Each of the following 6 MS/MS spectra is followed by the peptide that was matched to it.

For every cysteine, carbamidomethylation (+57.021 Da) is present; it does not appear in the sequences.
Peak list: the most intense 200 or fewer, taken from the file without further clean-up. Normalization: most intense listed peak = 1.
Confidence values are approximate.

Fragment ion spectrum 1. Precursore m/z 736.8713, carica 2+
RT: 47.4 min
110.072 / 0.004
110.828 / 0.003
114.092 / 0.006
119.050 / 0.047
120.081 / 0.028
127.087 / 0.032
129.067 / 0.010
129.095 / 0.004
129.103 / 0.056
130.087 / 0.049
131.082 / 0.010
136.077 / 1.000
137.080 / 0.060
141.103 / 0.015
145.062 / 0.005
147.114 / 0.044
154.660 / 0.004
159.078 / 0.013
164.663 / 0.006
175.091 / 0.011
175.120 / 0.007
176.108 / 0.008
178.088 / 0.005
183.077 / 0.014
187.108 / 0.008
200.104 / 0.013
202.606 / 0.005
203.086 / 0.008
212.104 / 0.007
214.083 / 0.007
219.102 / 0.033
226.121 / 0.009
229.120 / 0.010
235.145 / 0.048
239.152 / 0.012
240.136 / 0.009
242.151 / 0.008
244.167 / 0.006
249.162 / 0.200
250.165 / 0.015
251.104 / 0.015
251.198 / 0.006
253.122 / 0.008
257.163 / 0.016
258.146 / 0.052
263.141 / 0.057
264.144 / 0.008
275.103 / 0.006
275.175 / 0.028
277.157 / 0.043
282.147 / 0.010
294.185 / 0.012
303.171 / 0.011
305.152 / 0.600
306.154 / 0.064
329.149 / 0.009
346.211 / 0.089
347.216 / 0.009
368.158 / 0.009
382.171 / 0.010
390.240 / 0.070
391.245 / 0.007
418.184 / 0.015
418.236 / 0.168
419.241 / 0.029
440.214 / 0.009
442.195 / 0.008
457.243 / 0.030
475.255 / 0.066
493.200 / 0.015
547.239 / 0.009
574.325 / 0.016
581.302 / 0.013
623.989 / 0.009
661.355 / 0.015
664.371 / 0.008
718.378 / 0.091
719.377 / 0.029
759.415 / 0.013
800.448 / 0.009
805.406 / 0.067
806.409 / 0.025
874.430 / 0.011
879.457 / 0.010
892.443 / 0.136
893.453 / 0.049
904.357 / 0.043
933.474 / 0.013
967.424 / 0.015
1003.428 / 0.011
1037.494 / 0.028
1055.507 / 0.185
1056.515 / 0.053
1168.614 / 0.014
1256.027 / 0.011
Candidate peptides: {"(ac)-VYIYSSGSVEAQK": "99%"}
Cleavages seen: 11 of 12; Order not shown by the fragments: V1-Y2
Interpreted peaks:
mz,ion
114.092,a1
129.103,y1-H2O
130.087,y1-NH3
136.077,immonium Y
137.080,immonium Y iso1
145.062,internal-SG
147.114,y1
187.108,internal-SV
200.104,internal-AQ
229.120,internal-VE
251.104,internal-YS
257.163,y2-H2O
258.146,y2-NH3
275.175,y2
277.157,a2
305.152,b2
306.154,b2 iso1
329.149,internal-EAQ
346.211,y3
347.216,y3 iso1
390.240,a3
391.245,a3 iso1
418.236,b3
419.241,b3 iso1
457.243,y4-H2O
475.255,y4
574.325,y5
581.302,b4
661.355,y6
718.378,y7
719.377,y7 iso1
805.406,y8
806.409,y8 iso1
874.430,y9-H2O
892.443,y9
893.453,y9 iso1
1037.494,y10-H2O
1055.507,y10
1056.515,y10 iso1

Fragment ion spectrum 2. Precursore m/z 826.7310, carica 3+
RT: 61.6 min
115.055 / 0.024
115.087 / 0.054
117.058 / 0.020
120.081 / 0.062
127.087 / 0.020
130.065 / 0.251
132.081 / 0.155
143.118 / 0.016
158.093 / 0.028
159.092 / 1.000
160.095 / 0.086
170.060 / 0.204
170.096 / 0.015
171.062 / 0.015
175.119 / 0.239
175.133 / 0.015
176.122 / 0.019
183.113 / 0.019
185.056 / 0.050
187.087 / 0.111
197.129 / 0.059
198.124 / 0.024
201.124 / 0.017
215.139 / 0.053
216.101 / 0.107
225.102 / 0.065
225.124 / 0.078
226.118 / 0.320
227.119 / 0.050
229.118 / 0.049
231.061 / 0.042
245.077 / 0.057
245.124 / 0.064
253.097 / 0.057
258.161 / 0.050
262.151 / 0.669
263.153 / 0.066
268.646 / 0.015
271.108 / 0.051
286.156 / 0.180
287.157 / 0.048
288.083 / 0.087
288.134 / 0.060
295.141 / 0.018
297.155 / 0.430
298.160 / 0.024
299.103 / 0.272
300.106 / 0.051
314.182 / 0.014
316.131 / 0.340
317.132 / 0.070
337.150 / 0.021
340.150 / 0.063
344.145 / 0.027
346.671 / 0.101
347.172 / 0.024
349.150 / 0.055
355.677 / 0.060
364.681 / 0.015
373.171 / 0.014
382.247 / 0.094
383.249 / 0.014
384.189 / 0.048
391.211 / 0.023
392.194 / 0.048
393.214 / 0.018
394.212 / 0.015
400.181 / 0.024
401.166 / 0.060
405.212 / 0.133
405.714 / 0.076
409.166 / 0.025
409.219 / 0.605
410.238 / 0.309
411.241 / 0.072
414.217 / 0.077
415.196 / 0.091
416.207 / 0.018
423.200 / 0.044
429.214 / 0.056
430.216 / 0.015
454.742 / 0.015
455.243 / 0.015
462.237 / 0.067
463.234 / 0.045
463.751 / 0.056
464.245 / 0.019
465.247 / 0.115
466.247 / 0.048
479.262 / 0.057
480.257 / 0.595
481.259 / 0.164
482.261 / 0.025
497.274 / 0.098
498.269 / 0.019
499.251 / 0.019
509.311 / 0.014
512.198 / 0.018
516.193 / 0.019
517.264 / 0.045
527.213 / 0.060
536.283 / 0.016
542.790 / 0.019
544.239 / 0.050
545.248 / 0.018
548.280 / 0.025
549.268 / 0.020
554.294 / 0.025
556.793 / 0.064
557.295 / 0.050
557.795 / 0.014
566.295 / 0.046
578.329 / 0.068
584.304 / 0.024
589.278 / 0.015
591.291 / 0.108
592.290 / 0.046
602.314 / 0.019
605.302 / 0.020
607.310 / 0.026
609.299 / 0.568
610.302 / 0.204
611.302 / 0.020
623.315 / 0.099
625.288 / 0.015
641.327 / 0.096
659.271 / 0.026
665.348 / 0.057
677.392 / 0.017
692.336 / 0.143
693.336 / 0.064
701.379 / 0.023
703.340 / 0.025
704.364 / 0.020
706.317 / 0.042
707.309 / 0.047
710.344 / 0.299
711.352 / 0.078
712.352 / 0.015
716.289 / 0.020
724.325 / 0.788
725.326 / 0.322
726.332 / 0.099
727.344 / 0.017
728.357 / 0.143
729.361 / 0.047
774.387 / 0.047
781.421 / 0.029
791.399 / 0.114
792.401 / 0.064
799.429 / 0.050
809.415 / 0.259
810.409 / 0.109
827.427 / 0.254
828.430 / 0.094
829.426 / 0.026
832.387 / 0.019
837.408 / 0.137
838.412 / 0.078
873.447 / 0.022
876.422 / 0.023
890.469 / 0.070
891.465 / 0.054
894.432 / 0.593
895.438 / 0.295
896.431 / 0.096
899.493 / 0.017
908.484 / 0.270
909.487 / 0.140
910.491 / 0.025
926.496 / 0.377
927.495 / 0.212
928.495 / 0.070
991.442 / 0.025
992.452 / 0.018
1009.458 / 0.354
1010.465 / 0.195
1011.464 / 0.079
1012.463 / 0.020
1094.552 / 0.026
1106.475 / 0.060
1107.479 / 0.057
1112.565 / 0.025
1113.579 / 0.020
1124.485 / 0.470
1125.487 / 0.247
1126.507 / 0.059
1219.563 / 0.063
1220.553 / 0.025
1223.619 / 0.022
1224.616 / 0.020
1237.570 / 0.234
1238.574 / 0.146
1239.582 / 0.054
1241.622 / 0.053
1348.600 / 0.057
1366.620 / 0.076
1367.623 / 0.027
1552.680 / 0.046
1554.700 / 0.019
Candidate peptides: {"PQALSGSSVVWELDDGLDEAFSR": "99%"}
Cleavages seen: 20 of 22; Order not shown by the fragments: P1-Q2
Interpreted peaks:
mz,ion
120.081,immonium F
158.093,y1-NH3
159.092,immonium W
160.095,immonium W iso1
175.119,y1
176.122,y1 iso1
183.113,internal-LS-H2O
198.124,a2
201.124,internal-LS
226.118,b2
227.119,b2 iso1
229.118,internal-LD
231.061,internal-DD
245.077,internal-DE
245.124,y2-NH3
258.161,internal-VW-CO
262.151,y2
263.153,y2 iso1
286.156,internal-VW
287.157,internal-VW iso1
288.083,internal-DDG
288.134,internal-WE-CO
297.155,b3
298.160,b3 iso1
316.131,internal-WE
317.132,internal-WE iso1
344.145,internal-LDD
382.247,a4
383.249,a4 iso1
391.211,y3-H2O
392.194,y3-NH3
393.214,b4-NH3
401.166,internal-LDDG
409.219,y3
410.238,b4
411.241,b4 iso1
415.196,internal-VWE
429.214,internal-WEL
430.216,internal-WEL iso1
463.234,y4-NH3
479.262,b5-H2O
480.257,y4
481.259,y4 iso1
482.261,y4 iso2
497.274,b5
536.283,b6-H2O
544.239,internal-WELD
554.294,b6
591.291,y5-H2O
592.290,y5-H2O iso1
609.299,y5
610.302,y5 iso1
611.302,y5 iso2
623.315,b7-H2O
641.327,b7
706.317,y6-H2O
710.344,b8-H2O
711.352,b8-H2O iso1
712.352,b8-H2O iso2
724.325,y6
725.326,y6 iso1
726.332,y6 iso2
728.357,b8
729.361,b8 iso1
809.415,b9-H2O
837.408,y7
838.412,y7 iso1
876.422,y8-H2O
894.432,y8
895.438,y8 iso1
908.484,b10-H2O
909.487,b10-H2O iso1
910.491,b10-H2O iso2
926.496,b10
927.495,b10 iso1
928.495,b10 iso2
1009.458,y9
1010.465,y9 iso1
1011.464,y9 iso2
1012.463,y9 iso3
1106.475,y10-H2O
1107.479,y10-H2O iso1
1112.565,b11
1124.485,y10
1125.487,y10 iso1
1219.563,y11-H2O
1237.570,y11
1238.574,y11 iso1
1239.582,y11 iso2
1241.622,b12
1348.600,y12-H2O
1366.620,y12
1367.623,y12 iso1
1552.680,y13

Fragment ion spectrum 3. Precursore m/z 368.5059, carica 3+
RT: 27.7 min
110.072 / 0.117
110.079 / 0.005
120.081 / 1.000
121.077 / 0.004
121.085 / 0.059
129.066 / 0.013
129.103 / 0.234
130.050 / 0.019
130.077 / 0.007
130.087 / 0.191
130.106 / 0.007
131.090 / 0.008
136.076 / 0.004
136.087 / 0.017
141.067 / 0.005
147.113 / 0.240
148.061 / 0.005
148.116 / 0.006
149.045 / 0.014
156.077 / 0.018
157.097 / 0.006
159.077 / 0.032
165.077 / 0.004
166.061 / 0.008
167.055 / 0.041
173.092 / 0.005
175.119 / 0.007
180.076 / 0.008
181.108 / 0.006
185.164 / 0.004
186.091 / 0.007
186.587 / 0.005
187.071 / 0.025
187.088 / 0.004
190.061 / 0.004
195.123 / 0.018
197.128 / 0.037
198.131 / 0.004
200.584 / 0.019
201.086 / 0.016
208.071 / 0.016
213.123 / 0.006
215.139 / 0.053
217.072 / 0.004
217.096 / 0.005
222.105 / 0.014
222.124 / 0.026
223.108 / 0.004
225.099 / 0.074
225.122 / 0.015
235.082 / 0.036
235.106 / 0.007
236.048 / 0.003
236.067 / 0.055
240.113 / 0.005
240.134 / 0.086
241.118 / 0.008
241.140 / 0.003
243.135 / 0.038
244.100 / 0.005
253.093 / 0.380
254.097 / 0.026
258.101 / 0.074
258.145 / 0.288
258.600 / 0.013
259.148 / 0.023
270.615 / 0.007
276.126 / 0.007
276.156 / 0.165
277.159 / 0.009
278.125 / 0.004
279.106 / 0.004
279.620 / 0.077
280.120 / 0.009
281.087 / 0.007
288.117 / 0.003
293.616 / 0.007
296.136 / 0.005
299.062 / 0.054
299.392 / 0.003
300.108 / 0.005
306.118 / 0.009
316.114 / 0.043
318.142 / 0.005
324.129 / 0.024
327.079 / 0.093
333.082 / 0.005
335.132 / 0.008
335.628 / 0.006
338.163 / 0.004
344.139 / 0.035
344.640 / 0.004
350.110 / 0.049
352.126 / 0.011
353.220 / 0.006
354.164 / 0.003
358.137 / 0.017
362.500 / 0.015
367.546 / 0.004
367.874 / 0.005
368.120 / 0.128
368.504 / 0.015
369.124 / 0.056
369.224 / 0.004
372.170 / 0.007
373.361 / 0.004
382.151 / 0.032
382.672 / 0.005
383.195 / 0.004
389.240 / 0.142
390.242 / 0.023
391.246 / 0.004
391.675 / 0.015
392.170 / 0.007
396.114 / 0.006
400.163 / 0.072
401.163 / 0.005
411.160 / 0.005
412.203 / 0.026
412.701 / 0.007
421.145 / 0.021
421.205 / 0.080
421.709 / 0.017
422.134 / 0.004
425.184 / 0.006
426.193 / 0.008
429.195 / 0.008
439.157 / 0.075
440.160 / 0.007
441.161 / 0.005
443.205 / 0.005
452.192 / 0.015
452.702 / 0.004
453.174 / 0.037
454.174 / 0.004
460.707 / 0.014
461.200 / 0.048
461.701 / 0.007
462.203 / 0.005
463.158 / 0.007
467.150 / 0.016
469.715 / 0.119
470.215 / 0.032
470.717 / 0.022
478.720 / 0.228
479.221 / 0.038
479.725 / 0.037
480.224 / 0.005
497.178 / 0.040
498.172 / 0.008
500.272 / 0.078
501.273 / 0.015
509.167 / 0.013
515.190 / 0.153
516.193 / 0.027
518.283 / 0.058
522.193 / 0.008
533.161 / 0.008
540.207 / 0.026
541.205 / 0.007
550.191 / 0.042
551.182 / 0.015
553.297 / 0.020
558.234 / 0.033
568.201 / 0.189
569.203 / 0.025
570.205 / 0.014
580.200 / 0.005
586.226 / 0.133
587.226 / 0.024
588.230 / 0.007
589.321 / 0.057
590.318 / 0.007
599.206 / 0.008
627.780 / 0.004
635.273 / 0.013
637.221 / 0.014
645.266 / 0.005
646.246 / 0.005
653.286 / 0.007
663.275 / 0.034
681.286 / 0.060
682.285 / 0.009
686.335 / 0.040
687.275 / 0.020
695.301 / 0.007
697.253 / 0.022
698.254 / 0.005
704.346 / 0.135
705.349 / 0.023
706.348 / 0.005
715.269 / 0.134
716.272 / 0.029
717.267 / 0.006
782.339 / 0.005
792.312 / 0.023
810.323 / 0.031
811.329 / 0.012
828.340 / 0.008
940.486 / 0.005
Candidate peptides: {"FDHDAEIEK": "95%"}
Cleavages seen: 8 of 8; Order not shown by the fragments: none
Interpreted peaks:
mz,ion
110.072,immonium H
120.081,immonium F
121.085,immonium F iso1
129.103,y1-H2O
130.087,y1-NH3
131.090,y1-NH3 iso1
147.113,y1
148.116,y1 iso1
159.077,internal-DA-CO
173.092,internal-AE-CO
187.071,internal-DA
195.123,y3²⁺
200.584,b3²⁺
201.086,internal-AE
215.139,internal-EI-CO
225.099,internal-DH-CO
225.122,internal-EI-H2O
235.106,a2
243.135,internal-EI
253.093,internal-DH
254.097,internal-DH iso1
258.101,b4²⁺
258.145,y2-H2O
258.600,b4²⁺ iso1
259.148,y2-H2O iso1
276.156,y2
277.159,y2 iso1
293.616,b5²⁺
316.114,internal-DAE
324.129,internal-HDA
358.137,b6²⁺
362.500,parent-H2O³⁺
368.120,internal-DHD
368.504,parent³⁺
369.124,internal-DHD iso1
372.170,a3
382.151,b3-H2O
389.240,y3
390.242,y3 iso1
391.246,y3 iso2
400.163,b3
401.163,b3 iso1
412.203,y7-H2O²⁺
412.701,y7-H2O²⁺ iso1
421.205,y7²⁺
421.709,y7²⁺ iso1
439.157,internal-DHDA
440.160,internal-DHDA iso1
453.174,internal-HDAE
454.174,internal-HDAE iso1
469.715,y8-H2O²⁺
470.215,y8-H2O²⁺ iso1
470.717,y8-H2O²⁺ iso2
478.720,y8²⁺
479.221,y8²⁺ iso1
479.725,y8²⁺ iso2
480.224,y8²⁺ iso3
497.178,b4-H2O
500.272,y4-H2O
501.273,y4-H2O iso1
515.190,b4
516.193,b4 iso1
518.283,y4
558.234,a5
586.226,b5
587.226,b5 iso1
588.230,b5 iso2
589.321,y5
686.335,y6-H2O
687.275,a6
697.253,b6-H2O
698.254,b6-H2O iso1
704.346,y6
705.349,y6 iso1
706.348,y6 iso2
715.269,b6
716.272,b6 iso1

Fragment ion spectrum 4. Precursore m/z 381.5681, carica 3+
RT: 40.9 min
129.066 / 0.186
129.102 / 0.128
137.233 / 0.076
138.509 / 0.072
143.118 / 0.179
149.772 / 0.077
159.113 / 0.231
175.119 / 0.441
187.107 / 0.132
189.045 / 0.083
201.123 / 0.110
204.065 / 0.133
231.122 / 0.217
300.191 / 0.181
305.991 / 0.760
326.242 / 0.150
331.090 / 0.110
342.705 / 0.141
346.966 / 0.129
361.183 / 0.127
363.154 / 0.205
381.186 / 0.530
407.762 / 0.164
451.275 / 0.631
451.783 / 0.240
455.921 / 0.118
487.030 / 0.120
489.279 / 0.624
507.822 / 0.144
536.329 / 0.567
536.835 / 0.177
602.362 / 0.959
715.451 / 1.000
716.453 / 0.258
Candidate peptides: {"AGLSVLLKADR": "99%"}
Cleavages seen: 9 of 10; Order not shown by the fragments: A9-D10
Interpreted peaks:
mz,ion
129.066,b2
159.113,internal-SV-CO
175.119,y1
187.107,internal-SV
201.123,internal-LS
300.191,internal-LSV
326.242,internal-VLL
361.183,y3
407.762,y7²⁺
451.275,y8²⁺
489.279,y4
507.822,y9²⁺
536.329,y10²⁺
536.835,y10²⁺ iso1
602.362,y5
715.451,y6
716.453,y6 iso1

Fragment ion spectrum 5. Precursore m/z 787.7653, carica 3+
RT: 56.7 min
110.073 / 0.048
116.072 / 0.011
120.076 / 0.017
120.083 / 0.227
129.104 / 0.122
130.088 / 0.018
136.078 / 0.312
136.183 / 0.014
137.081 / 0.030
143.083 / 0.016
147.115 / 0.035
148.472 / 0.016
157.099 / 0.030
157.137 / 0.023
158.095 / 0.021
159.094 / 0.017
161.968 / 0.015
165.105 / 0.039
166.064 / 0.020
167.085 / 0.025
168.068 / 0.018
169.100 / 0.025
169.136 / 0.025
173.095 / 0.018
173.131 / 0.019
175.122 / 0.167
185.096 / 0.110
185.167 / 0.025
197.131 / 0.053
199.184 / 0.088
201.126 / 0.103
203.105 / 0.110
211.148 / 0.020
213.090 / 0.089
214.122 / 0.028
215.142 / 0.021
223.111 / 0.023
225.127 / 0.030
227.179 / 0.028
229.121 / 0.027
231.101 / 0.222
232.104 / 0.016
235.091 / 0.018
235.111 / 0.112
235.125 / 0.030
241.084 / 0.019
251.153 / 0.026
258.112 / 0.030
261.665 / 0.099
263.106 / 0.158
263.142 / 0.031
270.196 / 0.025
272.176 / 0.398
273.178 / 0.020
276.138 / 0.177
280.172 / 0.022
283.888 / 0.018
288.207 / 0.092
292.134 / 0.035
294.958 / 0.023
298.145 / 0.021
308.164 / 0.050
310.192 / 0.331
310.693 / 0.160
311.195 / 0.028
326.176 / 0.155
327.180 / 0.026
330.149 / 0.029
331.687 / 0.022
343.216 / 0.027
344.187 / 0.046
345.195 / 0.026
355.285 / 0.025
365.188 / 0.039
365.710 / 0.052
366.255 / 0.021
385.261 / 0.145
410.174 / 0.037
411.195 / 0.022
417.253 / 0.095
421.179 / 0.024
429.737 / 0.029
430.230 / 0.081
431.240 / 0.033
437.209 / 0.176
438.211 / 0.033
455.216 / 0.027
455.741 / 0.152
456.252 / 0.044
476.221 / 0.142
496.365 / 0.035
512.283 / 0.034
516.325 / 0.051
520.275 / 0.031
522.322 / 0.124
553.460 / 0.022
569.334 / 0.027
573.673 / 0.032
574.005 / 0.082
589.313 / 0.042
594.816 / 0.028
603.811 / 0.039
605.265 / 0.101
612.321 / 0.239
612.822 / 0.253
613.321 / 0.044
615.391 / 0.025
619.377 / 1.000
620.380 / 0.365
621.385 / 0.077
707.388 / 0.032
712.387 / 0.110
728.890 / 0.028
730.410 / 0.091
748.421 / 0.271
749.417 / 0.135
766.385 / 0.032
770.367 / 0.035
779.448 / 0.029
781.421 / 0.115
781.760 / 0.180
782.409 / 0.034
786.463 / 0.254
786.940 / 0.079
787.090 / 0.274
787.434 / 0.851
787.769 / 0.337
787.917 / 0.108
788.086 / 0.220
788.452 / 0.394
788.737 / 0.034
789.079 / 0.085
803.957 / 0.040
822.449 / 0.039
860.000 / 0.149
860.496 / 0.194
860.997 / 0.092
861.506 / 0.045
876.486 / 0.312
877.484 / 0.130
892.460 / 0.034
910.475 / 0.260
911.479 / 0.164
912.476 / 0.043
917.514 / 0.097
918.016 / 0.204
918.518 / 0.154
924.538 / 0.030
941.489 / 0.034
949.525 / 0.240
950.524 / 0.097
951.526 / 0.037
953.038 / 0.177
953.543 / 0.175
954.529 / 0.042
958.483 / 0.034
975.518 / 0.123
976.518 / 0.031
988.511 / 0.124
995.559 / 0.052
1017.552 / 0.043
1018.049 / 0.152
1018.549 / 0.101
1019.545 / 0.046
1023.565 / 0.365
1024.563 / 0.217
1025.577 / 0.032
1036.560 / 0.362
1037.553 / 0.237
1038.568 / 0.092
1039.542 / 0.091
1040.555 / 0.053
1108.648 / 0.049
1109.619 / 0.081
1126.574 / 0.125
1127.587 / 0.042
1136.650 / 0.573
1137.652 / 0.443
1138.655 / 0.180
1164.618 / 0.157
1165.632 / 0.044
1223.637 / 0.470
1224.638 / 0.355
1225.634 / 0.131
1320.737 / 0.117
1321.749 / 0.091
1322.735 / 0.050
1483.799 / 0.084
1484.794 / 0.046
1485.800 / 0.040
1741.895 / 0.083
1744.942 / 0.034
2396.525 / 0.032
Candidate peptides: {"(ac)-NASGSVILKILPSYQEPHLPR": "99%"}
Cleavages seen: 10 of 20; Order not shown by the fragments: N1-L11
Interpreted peaks:
mz,ion
110.073,immonium H
136.078,immonium Y
137.081,immonium Y iso1
157.099,internal-PS-CO
158.095,y1-NH3
167.085,internal-PS-H2O
175.122,y1
185.096,internal-PS
199.184,internal-IL-CO
211.148,internal-LP
227.179,internal-IL
251.153,internal-HL
258.112,internal-QE
261.665,y4²⁺
272.176,y2
273.178,y2 iso1
292.134,internal-YQ
310.192,y5²⁺
310.693,y5²⁺ iso1
311.195,y5²⁺ iso2
365.710,y6-H2O²⁺
385.261,y3
421.179,internal-YQE
429.737,y7-H2O²⁺
430.230,y7-NH3²⁺
476.221,internal-PSYQ
520.275,y8²⁺
522.322,y4
603.811,y10-NH3²⁺
605.265,internal-PSYQE
612.321,y10²⁺
612.822,y10²⁺ iso1
613.321,y10²⁺ iso2
619.377,y5
620.380,y5 iso1
621.385,y5 iso2
730.410,y6-H2O
748.421,y6
876.486,y7
877.484,y7 iso1
1039.542,y8
1126.574,y9
1127.587,y9 iso1
1223.637,y10
1224.638,y10 iso1
1225.634,y10 iso2

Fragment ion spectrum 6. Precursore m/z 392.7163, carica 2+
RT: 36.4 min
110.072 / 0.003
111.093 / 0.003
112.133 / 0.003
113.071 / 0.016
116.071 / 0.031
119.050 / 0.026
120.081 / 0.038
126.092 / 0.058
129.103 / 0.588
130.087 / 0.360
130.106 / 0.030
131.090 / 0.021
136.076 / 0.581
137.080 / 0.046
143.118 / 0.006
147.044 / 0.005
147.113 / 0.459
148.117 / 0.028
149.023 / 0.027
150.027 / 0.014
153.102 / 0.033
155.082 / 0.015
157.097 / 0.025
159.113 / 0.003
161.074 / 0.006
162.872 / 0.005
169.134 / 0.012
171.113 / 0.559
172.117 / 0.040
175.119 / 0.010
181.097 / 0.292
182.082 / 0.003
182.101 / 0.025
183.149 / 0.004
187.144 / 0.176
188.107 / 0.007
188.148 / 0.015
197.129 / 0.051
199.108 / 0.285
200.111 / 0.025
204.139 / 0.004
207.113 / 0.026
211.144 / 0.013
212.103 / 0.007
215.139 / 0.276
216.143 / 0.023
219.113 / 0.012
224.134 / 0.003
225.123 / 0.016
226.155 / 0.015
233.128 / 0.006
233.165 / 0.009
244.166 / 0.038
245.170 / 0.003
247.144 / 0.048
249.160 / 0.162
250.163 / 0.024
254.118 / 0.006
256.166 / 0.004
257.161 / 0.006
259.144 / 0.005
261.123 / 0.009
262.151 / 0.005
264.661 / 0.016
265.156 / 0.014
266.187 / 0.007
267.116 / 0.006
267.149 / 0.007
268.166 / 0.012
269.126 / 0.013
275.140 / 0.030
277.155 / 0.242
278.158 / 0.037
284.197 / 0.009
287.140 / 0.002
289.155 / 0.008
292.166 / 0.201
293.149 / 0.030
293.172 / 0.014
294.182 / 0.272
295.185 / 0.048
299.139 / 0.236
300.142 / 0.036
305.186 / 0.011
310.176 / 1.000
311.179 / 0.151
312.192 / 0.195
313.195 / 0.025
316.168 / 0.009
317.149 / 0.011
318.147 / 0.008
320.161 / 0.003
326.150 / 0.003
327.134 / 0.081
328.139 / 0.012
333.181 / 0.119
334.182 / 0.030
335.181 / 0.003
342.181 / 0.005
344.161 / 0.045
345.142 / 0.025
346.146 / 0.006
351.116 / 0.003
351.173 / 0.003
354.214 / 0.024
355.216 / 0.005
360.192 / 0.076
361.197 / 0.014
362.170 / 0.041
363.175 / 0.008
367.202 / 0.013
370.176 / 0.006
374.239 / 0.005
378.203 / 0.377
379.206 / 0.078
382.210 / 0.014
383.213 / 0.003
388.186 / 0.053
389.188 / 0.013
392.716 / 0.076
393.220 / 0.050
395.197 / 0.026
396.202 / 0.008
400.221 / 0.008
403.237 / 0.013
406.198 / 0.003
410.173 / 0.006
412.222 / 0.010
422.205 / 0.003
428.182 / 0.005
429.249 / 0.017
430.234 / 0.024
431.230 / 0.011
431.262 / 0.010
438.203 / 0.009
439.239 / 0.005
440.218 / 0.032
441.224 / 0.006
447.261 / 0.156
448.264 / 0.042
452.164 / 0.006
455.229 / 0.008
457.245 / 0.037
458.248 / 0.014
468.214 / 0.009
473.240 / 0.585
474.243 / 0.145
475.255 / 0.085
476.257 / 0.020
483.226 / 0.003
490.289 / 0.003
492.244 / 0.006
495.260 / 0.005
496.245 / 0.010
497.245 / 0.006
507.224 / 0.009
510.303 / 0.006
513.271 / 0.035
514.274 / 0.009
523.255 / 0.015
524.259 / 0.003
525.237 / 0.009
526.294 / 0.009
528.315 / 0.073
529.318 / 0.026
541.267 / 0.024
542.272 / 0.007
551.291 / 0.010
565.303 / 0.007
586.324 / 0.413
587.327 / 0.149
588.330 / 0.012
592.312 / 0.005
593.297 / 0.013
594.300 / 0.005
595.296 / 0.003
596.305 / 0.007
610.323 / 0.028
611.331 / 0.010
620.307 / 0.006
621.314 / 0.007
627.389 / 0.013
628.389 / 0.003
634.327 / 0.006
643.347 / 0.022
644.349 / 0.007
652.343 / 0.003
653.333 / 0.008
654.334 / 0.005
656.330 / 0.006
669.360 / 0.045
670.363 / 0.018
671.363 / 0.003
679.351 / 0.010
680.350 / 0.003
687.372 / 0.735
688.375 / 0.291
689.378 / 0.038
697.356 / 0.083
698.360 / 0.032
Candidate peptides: {"PTLYYK": "99%"}
Cleavages seen: 5 of 5; Order not shown by the fragments: none
Interpreted peaks:
mz,ion
129.103,y1-H2O
130.087,y1-NH3
130.106,y1-H2O iso1
131.090,y1-NH3 iso1
136.076,immonium Y
137.080,immonium Y iso1
147.113,y1
148.117,y1 iso1
171.113,a2
172.117,a2 iso1
181.097,b2-H2O
182.101,b2-H2O iso1
187.144,internal-TL-CO
188.148,internal-TL-CO iso1
197.129,internal-TL-H2O
199.108,b2
200.111,b2 iso1
215.139,internal-TL
216.143,internal-TL iso1
249.160,internal-LY-CO
250.163,internal-LY-CO iso1
277.155,internal-LY
278.158,internal-LY iso1
284.197,a3
292.166,y2-H2O
293.149,y2-NH3
293.172,y2-H2O iso1
294.182,b3-H2O
295.185,b3-H2O iso1
299.139,internal-YY-CO
300.142,internal-YY-CO iso1
310.176,y2
311.179,y2 iso1
312.192,b3
313.195,b3 iso1
327.134,internal-YY
328.139,internal-YY iso1
335.181,y5-H2O²⁺
360.192,internal-TLY-H2O
361.197,internal-TLY-H2O iso1
378.203,internal-TLY
379.206,internal-TLY iso1
392.716,parent²⁺
393.220,parent²⁺ iso1
440.218,internal-LYY
441.224,internal-LYY iso1
447.261,a4
448.264,a4 iso1
455.229,y3-H2O
457.245,b4-H2O
458.248,b4-H2O iso1
473.240,y3
474.243,y3 iso1
475.255,b4
476.257,b4 iso1
541.267,internal-TLYY
542.272,internal-TLYY iso1
586.324,y4
587.327,y4 iso1
588.330,y4 iso2
620.307,b5-H2O
669.360,y5-H2O
670.363,y5-H2O iso1
671.363,y5-H2O iso2
687.372,y5
688.375,y5 iso1
689.378,y5 iso2

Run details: The sample material stems from Homo sapiens. The sample was digested using trypsin. Fragmentation was carried out by HCD.